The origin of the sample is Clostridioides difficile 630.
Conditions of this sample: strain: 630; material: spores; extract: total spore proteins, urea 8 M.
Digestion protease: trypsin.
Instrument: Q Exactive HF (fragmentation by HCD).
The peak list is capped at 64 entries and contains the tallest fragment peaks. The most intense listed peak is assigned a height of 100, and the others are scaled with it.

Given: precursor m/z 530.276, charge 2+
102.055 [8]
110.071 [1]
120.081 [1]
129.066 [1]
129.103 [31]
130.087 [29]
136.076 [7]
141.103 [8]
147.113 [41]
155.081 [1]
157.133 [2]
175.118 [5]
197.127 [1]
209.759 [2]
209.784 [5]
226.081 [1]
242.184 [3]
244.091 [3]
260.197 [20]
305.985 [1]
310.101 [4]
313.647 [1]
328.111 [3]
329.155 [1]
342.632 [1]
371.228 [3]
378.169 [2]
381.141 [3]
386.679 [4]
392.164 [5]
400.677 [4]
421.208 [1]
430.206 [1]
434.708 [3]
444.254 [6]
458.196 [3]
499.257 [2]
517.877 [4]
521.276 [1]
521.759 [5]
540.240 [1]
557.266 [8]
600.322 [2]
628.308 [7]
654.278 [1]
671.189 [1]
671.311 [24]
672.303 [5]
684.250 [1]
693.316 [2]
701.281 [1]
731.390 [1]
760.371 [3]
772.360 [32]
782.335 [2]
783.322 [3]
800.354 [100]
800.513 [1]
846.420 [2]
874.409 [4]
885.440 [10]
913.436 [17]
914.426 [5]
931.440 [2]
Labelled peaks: 147.11 y1 | 260.20 y2 | 731.39 y6 | 444.25 y7++ | 329.16 b3 | 458.20 b4 | 557.27 b5 | 671.31 b6 | 800.35 b7 | 400.68 b7++ | 913.44 b8 | 129.10 y1-H2O | 130.09 y1-NH3 | 242.18 y2-H2O | 371.23 y3-H2O | 540.24 b5-NH3 | 654.28 b6-NH3 | 782.34 b7-H2O | 783.32 b7-NH3 | 392.16 b7-NH3++ | 430.21 a4 | 772.36 a7 | 885.44 a8 | 521.28 p-H2O++ | 521.76 p-NH3++ | 226.08 int NE-H2O | 244.09 int NE | 102.06 immonium E
Proposed peptide: GDREVNEIK - almost certain
Modified residues: none | Molecular formula: C43H74N14O17 | Theoretical neutral mass: 1058.5356 Da | Source protein: Proline--tRNA ligase 1 (proS1, Q18CD2) | Measured neutral mass: 1058.537 Da | Order taken from the database: G1-D2